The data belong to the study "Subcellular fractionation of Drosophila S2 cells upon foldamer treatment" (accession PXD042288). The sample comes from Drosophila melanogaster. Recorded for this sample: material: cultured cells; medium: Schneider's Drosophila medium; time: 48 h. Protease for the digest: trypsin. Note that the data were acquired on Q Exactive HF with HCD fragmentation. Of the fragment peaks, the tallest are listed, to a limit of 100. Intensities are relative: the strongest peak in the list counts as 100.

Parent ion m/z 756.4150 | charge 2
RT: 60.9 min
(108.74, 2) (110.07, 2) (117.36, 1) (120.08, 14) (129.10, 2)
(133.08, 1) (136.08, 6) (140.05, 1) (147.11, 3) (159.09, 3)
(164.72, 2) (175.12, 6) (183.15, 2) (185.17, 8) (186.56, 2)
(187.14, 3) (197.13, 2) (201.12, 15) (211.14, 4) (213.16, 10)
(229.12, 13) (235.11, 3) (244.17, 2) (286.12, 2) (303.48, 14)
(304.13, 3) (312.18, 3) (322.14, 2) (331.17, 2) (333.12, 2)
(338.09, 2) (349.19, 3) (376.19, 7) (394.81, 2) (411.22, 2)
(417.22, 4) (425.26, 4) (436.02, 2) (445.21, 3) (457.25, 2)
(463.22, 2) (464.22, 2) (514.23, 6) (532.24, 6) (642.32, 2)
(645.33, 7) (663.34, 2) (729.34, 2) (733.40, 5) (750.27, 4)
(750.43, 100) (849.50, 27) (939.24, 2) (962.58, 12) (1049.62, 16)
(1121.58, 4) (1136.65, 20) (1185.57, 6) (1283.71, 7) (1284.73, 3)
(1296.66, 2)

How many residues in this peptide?
It contains 13 residues.

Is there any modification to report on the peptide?
None to report.

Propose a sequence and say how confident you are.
{"DIFSSLVPVELHR": "very high, 99%"}

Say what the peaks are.
- 110.07: imm(H)
- 120.08: imm(F)
- 175.12: y1
- 185.17: internal LV-CO
- 197.13: internal VP
- 201.12: a2
- 213.16: internal LV
- 229.12: b2
- 235.11: internal FS
- 312.18: y2
- 376.19: b3
- 425.26: y3
- 445.21: b4-H2O
- 463.22: b4
- 532.24: b5-H2O
- 645.33: b6-H2O
- 663.34: b6
- 733.40: y6-NH3
- 750.43: y6
- 849.50: y7
- 962.58: y8
- 1049.62: y9
- 1136.65: y10
- 1283.71: y11

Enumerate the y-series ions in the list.
y1, y2, y3, y6, y7, y8, y9, y10 and y11.

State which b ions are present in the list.
b2, b3, b4 and b6.

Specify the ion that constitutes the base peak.
The ion observed at m/z 750.43 is y6. It represents the last 6 residues (PVELHR), charge 1+.